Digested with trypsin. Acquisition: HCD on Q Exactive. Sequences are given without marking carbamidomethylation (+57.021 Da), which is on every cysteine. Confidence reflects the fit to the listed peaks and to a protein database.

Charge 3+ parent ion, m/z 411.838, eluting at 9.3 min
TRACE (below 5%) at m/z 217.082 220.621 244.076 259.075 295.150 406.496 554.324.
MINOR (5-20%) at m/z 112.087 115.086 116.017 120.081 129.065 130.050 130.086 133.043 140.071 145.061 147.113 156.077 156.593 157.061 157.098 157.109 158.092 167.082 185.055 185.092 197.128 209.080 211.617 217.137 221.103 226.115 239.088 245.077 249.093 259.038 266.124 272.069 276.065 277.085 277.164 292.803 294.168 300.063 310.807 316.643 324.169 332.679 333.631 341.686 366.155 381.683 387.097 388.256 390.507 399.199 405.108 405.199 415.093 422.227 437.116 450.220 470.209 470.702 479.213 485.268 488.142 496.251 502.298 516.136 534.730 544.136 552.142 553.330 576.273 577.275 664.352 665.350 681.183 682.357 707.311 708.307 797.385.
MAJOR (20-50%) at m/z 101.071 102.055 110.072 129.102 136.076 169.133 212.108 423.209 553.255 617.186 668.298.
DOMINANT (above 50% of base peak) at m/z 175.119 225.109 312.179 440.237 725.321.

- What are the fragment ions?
  imm(Q) (101.071), imm(E) (102.055), imm(H) (110.072), imm(R-NH3) (112.087), imm(C(cam)) (133.043), y2(2+) (156.593), y1-H2O (157.109), y1-NH3 (158.092), y1 (175.119), y3-NH3(2+) (212.108), y3(2+) (220.621), a2 (249.093), b2-H2O (259.075), b2 (277.085), y4(2+) (277.164), y2-H2O (294.168), y2-NH3 (295.150), y2 (312.179), y5-H2O(2+) (332.679), y5(2+) (341.686), int ECD-H2O (387.097), precursor-CH4SO(3+) (390.507), y6(2+) (399.199), int ECD (405.108), y3-H2O (422.227), y3-NH3 (423.209), b3 (437.116), y3 (440.237), y7-H2O(2+) (470.209), y7-NH3(2+) (470.702), y7(2+) (479.213), b4-CH4SO (488.142), y8-H2O(2+) (534.730), b4 (552.142), b5-CH4SO (617.186), y5-H2O (664.352), b5 (681.183), y5 (682.357), y6 (797.385)

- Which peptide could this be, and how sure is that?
  M[+15.9949]ECDEIQHR (99%)

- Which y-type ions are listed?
  y1, y2, y3, y4, y5, y6 and y7.

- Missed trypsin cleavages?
  No missed cleavages.

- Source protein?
  Leucine-rich repeat-containing protein DDB_G0290503 isoform X1 (LOC106569441, A0ABM3CUI0), residues 2053 to 2061.